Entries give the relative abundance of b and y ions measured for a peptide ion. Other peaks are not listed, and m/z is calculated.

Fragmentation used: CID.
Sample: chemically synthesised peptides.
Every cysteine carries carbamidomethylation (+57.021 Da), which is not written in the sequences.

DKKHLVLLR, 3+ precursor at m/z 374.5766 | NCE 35
Masse 750.498 Int. 0.041 "y6",
Masse 622.367 Int. 0.020 "b5",
Masse 613.440 Int. 0.143 "y5",
Masse 509.283 Int. 0.102 "b4",
Masse 503.848 Int. 0.041 "y8++",
Masse 500.355 Int. 0.592 "y4",
Masse 474.305 Int. 0.102 "b8++",
Masse 439.800 Int. 0.755 "y7++",
Masse 417.763 Int. 0.061 "b7++",
Masse 401.287 Int. 1.000 "y3",
Masse 375.753 Int. 0.082 "y6++",
Masse 361.221 Int. 0.286 "b6++",
Masse 311.687 Int. 0.204 "b5++",
Masse 307.223 Int. 0.082 "y5++",
Masse 288.203 Int. 0.265 "y2",
Masse 255.145 Int. 0.041 "b4++",
Masse 250.681 Int. 0.041 "y4++",
Masse 244.129 Int. 0.061 "b2",
Masse 201.147 Int. 0.551 "y3++",
Masse 175.119 Int. 0.245 "y1"

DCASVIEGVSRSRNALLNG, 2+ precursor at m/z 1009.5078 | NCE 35
Masse 1243.687 Int. 0.030 "y12",
Masse 1174.552 Int. 0.030 "b11",
Masse 1000.565 Int. 0.100 "y9",
Masse 971.992 Int. 0.140 "b18++",
Masse 951.994 Int. 1.000 "y18++",
Masse 931.419 Int. 0.020 "b9",
Masse 914.970 Int. 0.070 "b17++",
Masse 871.979 Int. 0.030 "y17++",
Masse 858.428 Int. 0.020 "b16++",
Masse 844.464 Int. 0.060 "y8",
Masse 836.460 Int. 0.030 "y16++",
Masse 801.886 Int. 0.020 "b15++",
Masse 792.944 Int. 0.010 "y15++",
Masse 766.368 Int. 0.030 "b14++",
Masse 757.432 Int. 0.030 "y7",
Masse 709.346 Int. 0.020 "b13++",
Masse 622.347 Int. 0.180 "y12++",
Masse 593.836 Int. 0.010 "y11++",
Masse 487.287 Int. 0.020 "y5",
Masse 416.250 Int. 0.020 "y4"

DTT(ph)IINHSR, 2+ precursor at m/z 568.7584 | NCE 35
Masse 875.366 Int. 0.020 "b7",
Masse 739.421 Int. 0.110 "y6",
Masse 626.337 Int. 0.270 "y5",
Masse 624.264 Int. 0.020 "b5",
Masse 513.253 Int. 0.170 "y4",
Masse 511.180 Int. 1.000 "b4",
Masse 460.721 Int. 0.040 "y7++",
Masse 399.210 Int. 0.050 "y3",
Masse 398.096 Int. 0.040 "b3",
Masse 370.214 Int. 0.040 "y6++",
Masse 262.151 Int. 0.040 "y2",
Masse 217.082 Int. 0.020 "b2"

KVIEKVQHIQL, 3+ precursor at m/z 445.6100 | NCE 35
Masse 865.525 Int. 0.010 "y7",
Masse 638.362 Int. 0.020 "y5",
Masse 603.864 Int. 0.460 "y10++",
Masse 602.364 Int. 1.000 "b10++",
Masse 598.392 Int. 0.020 "b5",
Masse 554.330 Int. 0.270 "y9++",
Masse 538.335 Int. 0.500 "b9++",
Masse 510.303 Int. 0.040 "y4",
Masse 497.788 Int. 0.040 "y8++",
Masse 481.793 Int. 0.210 "b8++",
Masse 470.297 Int. 0.030 "b4",
Masse 433.266 Int. 0.040 "y7++",
Masse 413.263 Int. 0.080 "b7++",
Masse 373.245 Int. 0.050 "y3",
Masse 369.219 Int. 0.040 "y6++",
Masse 349.234 Int. 0.020 "b6++",
Masse 341.255 Int. 0.040 "b3",
Masse 260.160 Int. 0.060 "y2",
Masse 228.171 Int. 0.020 "b2",
Masse 132.102 Int. 0.040 "y1"

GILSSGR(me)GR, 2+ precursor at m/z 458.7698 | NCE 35
Masse 746.427 Int. 0.190 "y7",
Masse 742.421 Int. 0.250 "b8",
Masse 685.399 Int. 0.150 "b7",
Masse 633.343 Int. 0.410 "y6",
Masse 546.311 Int. 0.190 "y5",
Masse 515.282 Int. 0.200 "b6",
Masse 430.259 Int. 0.850 "y8++",
Masse 402.257 Int. 0.380 "y3",
Masse 373.717 Int. 1.000 "y7++",
Masse 371.229 Int. 0.160 "b4",
Masse 343.203 Int. 0.890 "b7++",
Masse 317.175 Int. 0.350 "y6++",
Masse 284.197 Int. 0.290 "b3",
Masse 273.659 Int. 0.120 "y5++",
Masse 232.140 Int. 0.220 "y2",
Masse 230.143 Int. 0.050 "y4++",
Masse 175.119 Int. 0.150 "y1",
Masse 171.113 Int. 0.400 "b2"

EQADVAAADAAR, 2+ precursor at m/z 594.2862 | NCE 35
Masse 1013.453 Int. 0.010 "b11",
Masse 930.464 Int. 0.190 "y10",
Masse 871.379 Int. 0.020 "b9",
Masse 859.427 Int. 0.110 "y9",
Masse 756.352 Int. 0.070 "b8",
Masse 744.400 Int. 0.130 "y8",
Masse 685.315 Int. 0.070 "b7",
Masse 645.331 Int. 1.000 "y7",
Masse 614.278 Int. 0.060 "b6",
Masse 574.294 Int. 0.570 "y6",
Masse 543.241 Int. 0.140 "b5",
Masse 529.765 Int. 0.060 "y11++",
Masse 503.257 Int. 0.420 "y5",
Masse 465.736 Int. 0.080 "y10++",
Masse 444.173 Int. 0.020 "b4",
Masse 432.220 Int. 0.350 "y4",
Masse 430.217 Int. 0.030 "y9++",
Masse 372.704 Int. 0.010 "y8++",
Masse 329.146 Int. 0.040 "b3",
Masse 317.193 Int. 0.090 "y3",
Masse 258.108 Int. 0.040 "b2",
Masse 246.156 Int. 0.050 "y2",
Masse 175.119 Int. 0.010 "y1"

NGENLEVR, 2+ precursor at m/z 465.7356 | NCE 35
Masse 816.421 Int. 0.100 "y7",
Masse 759.400 Int. 0.220 "y6",
Masse 756.352 Int. 0.080 "b7",
Masse 657.284 Int. 0.100 "b6",
Masse 630.357 Int. 1.000 "y5",
Masse 528.241 Int. 0.150 "b5",
Masse 516.314 Int. 0.320 "y4",
Masse 415.157 Int. 0.110 "b4",
Masse 408.714 Int. 0.170 "y7++",
Masse 403.230 Int. 0.780 "y3",
Masse 380.203 Int. 0.040 "y6++",
Masse 315.682 Int. 0.010 "y5++",
Masse 301.114 Int. 0.410 "b3",
Masse 274.187 Int. 0.470 "y2",
Masse 175.119 Int. 0.200 "y1",
Masse 172.072 Int. 0.170 "b2"

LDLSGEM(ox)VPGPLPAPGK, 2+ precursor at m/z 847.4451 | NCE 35
Masse 1547.777 Int. 0.010 "b16",
Masse 1393.703 Int. 0.340 "b14",
Masse 1352.688 Int. 0.020 "y14",
Masse 1322.666 Int. 0.010 "b13",
Masse 1265.656 Int. 0.090 "y13",
Masse 1225.613 Int. 0.370 "b12",
Masse 1208.634 Int. 0.060 "y12",
Masse 1079.592 Int. 0.100 "y11",
Masse 1015.477 Int. 0.030 "b10",
Masse 958.455 Int. 0.030 "b9",
Masse 932.556 Int. 0.100 "y10",
Masse 861.402 Int. 0.280 "b8",
Masse 833.488 Int. 1.000 "y9",
Masse 790.903 Int. 0.020 "y16++",
Masse 762.334 Int. 0.070 "b7",
Masse 736.435 Int. 0.050 "y8",
Masse 733.390 Int. 0.190 "y15++",
Masse 679.414 Int. 0.030 "y7",
Masse 676.848 Int. 0.070 "y14++",
Masse 633.332 Int. 0.050 "y13++",
Masse 615.298 Int. 0.070 "b6",
Masse 582.361 Int. 0.010 "y6",
Masse 469.277 Int. 0.370 "y5",
Masse 429.234 Int. 0.020 "b4",
Masse 372.224 Int. 0.010 "y4",
Masse 301.187 Int. 0.260 "y3"

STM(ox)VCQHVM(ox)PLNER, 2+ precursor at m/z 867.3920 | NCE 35
Masse 1299.593 Int. 0.167 "y10",
Masse 1139.563 Int. 0.083 "y9",
Masse 1106.443 Int. 0.583 "b9",
Masse 1011.504 Int. 0.250 "y8",
Masse 959.407 Int. 0.500 "b8",
Masse 874.445 Int. 0.083 "y7",
Masse 860.339 Int. 0.083 "b7",
Masse 823.876 Int. 0.417 "y13++",
Masse 775.377 Int. 0.583 "y6",
Masse 773.352 Int. 0.167 "y12++",
Masse 699.834 Int. 0.167 "y11++",
Masse 650.300 Int. 0.083 "y10++",
Masse 628.341 Int. 1.000 "y5",
Masse 595.221 Int. 0.083 "b5"

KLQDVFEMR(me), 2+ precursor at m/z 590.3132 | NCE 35
Masse 1051.524 Int. 0.800 "y8",
Masse 991.492 Int. 0.090 "b8",
Masse 938.440 Int. 1.000 "y7",
Masse 860.451 Int. 0.580 "b7",
Masse 810.381 Int. 0.630 "y6",
Masse 731.409 Int. 0.040 "b6",
Masse 695.354 Int. 0.550 "y5",
Masse 596.286 Int. 0.350 "y4",
Masse 584.340 Int. 0.140 "b5",
Masse 526.266 Int. 0.170 "y8++",
Masse 496.250 Int. 0.010 "b8++",
Masse 485.272 Int. 0.290 "b4",
Masse 469.724 Int. 0.090 "y7++",
Masse 449.218 Int. 0.130 "y3",
Masse 430.729 Int. 0.010 "b7++",
Masse 405.694 Int. 0.010 "y6++",
Masse 370.245 Int. 0.060 "b3",
Masse 348.181 Int. 0.020 "y5++",
Masse 320.175 Int. 0.780 "y2",
Masse 298.647 Int. 0.010 "y4++",
Masse 243.140 Int. 0.020 "b4++",
Masse 242.186 Int. 0.110 "b2",
Masse 189.135 Int. 0.070 "y1"

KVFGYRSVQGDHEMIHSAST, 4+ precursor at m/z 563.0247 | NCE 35
Masse 942.962 Int. 0.034 "b16++",
Masse 875.393 Int. 0.051 "y8",
Masse 874.433 Int. 0.102 "b15++",
Masse 817.891 Int. 0.034 "b14++",
Masse 752.371 Int. 0.034 "b13++",
Masse 746.350 Int. 0.068 "y7",
Masse 710.678 Int. 0.169 "b19+++",
Masse 707.665 Int. 1.000 "y19+++",
Masse 706.317 Int. 0.017 "y13++",
Masse 687.849 Int. 0.085 "b12++",
Masse 681.667 Int. 0.356 "b18+++",
Masse 674.643 Int. 0.813 "y18+++",
Masse 657.988 Int. 0.203 "b17+++",
Masse 656.783 Int. 0.051 "y12++",
Masse 628.977 Int. 0.271 "b16+++",
Masse 625.620 Int. 0.085 "y17+++",
Masse 619.320 Int. 0.237 "b11++",
Masse 615.310 Int. 0.068 "y6",
Masse 606.613 Int. 0.034 "y16+++",
Masse 592.754 Int. 0.017 "y11++",
Masse 583.291 Int. 0.051 "b15+++",
Masse 552.258 Int. 0.034 "y15+++",
Masse 545.596 Int. 0.237 "b14+++",
Masse 533.296 Int. 0.746 "b9++",
Masse 502.226 Int. 0.322 "y5",
Masse 500.225 Int. 0.085 "y14+++",
Masse 469.266 Int. 0.034 "b8++",
Masse 458.902 Int. 0.102 "b12+++",
Masse 438.200 Int. 0.017 "y8++",
Masse 365.167 Int. 0.017 "y4",
Masse 228.171 Int. 0.017 "b2",
Masse 207.098 Int. 0.051 "y2"